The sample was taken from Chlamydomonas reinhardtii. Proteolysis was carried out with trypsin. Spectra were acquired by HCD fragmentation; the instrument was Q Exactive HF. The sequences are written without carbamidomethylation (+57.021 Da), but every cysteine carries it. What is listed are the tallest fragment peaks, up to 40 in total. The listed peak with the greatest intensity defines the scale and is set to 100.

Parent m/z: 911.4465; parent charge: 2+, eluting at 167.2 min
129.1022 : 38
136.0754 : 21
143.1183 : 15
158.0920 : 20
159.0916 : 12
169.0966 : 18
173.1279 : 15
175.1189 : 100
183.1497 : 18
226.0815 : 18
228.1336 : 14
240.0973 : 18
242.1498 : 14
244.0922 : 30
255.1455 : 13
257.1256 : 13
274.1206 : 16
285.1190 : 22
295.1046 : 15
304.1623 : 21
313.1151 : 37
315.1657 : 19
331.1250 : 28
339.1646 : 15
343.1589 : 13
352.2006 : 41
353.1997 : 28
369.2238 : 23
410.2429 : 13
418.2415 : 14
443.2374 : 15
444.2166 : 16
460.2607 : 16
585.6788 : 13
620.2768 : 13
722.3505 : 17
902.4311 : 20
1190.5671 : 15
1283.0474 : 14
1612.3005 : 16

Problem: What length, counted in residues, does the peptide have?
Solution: Length: 15 residues.

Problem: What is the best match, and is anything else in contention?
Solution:
* ENSLQQVVSDFDRER	99%

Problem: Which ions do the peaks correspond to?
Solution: 158.0920: y(1)-NH3 | 175.1189: y(1) | 226.0815: b(2)-H2O | 228.1336: int. QV | 242.1498: int. LQ | 244.0922: b(2) | 257.1256: int. QQ | 304.1623: y(2) | 313.1151: b(3)-H2O | 315.1657: int. NSL | 331.1250: b(3) | 443.2374: y(3)-NH3 | 444.2166: b(4) | 460.2607: y(3) | 722.3505: y(5) | 902.4311: prec-H2O^2+

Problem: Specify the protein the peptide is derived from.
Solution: Uncharacterized protein (CHLRE_07g317850v5, A8I6L8), residues 279 to 293.